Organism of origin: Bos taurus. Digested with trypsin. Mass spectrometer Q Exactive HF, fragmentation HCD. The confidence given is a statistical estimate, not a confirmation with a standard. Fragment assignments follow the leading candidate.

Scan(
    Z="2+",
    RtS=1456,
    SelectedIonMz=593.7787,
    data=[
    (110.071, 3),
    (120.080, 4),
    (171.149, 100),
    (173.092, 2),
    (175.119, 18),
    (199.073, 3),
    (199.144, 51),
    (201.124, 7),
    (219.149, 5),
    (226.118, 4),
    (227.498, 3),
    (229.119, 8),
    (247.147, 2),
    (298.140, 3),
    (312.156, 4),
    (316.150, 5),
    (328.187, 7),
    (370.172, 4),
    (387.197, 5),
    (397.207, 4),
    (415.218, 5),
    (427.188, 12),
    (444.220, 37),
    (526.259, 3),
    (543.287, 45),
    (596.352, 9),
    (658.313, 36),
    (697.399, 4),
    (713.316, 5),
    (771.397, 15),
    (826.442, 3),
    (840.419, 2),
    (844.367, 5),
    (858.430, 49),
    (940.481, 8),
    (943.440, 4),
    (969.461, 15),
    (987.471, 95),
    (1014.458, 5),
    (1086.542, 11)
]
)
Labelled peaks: 713.316 [y6]; 844.367 [y7 +M]; 943.440 [y8 +V]; 1014.458 [y9 +A]; 173.092 [b2 +AT]; 226.118 [b3-H2O]; 120.080 [imm F]
Best hit: ATAVMPDGQFK plus a sodium ion in place of a proton (+21.982 Da), site not determined, possible